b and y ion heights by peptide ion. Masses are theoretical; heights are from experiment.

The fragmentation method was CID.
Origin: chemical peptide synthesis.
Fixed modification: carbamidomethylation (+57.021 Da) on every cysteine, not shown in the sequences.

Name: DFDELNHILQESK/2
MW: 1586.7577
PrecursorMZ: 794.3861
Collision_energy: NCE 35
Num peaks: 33
234.145 9 y2
263.103 6 b2
359.211 1 y6²⁺
363.187 8 y3
378.130 14 b3
427.740 3 y7²⁺
484.762 4 y8²⁺
491.246 22 y4
492.725 3 b8²⁺
507.172 14 b4
541.304 8 y9²⁺
549.267 2 b9²⁺
604.330 76 y5
605.825 48 y10²⁺
613.296 3 b10²⁺
620.256 11 b5
663.338 41 y11²⁺
677.817 2 b11²⁺
717.414 44 y6
721.333 4 b12²⁺
734.299 5 b6
736.873 100 y12²⁺
854.473 68 y7
871.358 44 b7
968.516 87 y8
984.442 64 b8
1081.600 40 y9
1097.526 62 b9
1210.643 8 y10
1225.585 43 b10
1325.670 10 y11
1354.627 72 b11
1441.659 13 b12

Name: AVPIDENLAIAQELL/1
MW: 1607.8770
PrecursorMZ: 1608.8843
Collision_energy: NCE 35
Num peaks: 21
496.277 1 b5
502.287 1 y4
573.324 1 y5
625.319 1 b6
686.408 2 y6
739.362 2 b7
757.445 2 y7
852.446 9 b8
870.529 3 y8
923.483 19 b9
984.572 5 y9
1036.567 51 b10
1107.604 27 b11
1113.615 3 y10
1228.642 2 y11
1235.663 22 b12
1341.726 1 y12
1364.706 68 b13
1438.779 93 y13
1477.790 100 b14
1537.847 1 y14

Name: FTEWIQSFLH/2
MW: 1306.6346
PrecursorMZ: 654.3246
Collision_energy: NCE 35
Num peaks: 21
249.123 19 b2
269.161 8 y2
316.164 5 y5²⁺
372.706 4 y6²⁺
378.166 17 b3
416.229 17 y3
465.745 2 y7²⁺
503.261 80 y4
530.267 19 y8²⁺
564.245 39 b4
580.790 10 y9²⁺
631.320 100 y5
677.329 36 b5
744.404 99 y6
805.388 26 b6
892.420 6 b7
930.483 86 y7
1039.488 4 b8
1059.526 63 y8
1152.572 4 b9
1160.573 6 y9